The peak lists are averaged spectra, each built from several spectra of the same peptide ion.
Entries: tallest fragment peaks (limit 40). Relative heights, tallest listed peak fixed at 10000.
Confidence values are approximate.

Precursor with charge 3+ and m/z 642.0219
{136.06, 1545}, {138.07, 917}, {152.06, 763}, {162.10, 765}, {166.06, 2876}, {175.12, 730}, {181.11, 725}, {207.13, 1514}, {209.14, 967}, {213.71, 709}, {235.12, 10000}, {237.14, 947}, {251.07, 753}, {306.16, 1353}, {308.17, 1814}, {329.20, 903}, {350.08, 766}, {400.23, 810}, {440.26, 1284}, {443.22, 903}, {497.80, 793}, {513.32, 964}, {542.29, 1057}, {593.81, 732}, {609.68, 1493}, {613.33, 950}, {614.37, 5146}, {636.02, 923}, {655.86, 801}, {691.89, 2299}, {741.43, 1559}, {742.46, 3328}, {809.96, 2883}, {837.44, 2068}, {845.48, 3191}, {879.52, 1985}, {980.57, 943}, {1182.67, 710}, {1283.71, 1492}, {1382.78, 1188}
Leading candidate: PHAHVVTTTTHKTLAGPR, secure, 99%
Chemical formula: C84H138N28O24
Calculated monoisotopic mass: 1923.0439 Da
Fragment matches: 175.12 is y(1), 207.13 is a(2), 209.14 is int HV-CO, 235.12 is b(2), 237.14 is int HV, 306.16 is b(3), 308.17 is int AHV, 329.20 is y(3), 400.23 is y(4), 440.26 is y(8)^2, 443.22 is b(4), 513.32 is y(5), 542.29 is b(5), 609.68 is y(17)^3, 614.37 is y(6), 636.02 is precursor-H2O^3, 655.86 is b(12)^2, 691.89 is y(13)^2, 741.43 is y(14)^2, 742.46 is y(7), 809.96 is y(15)^2, 845.48 is y(16)^2, 879.52 is y(8), 980.57 is y(9), 1182.67 is y(11), 1283.71 is y(12), 1382.78 is y(13)

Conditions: Organism of origin: Escherichia coli. Fragmented using HCD.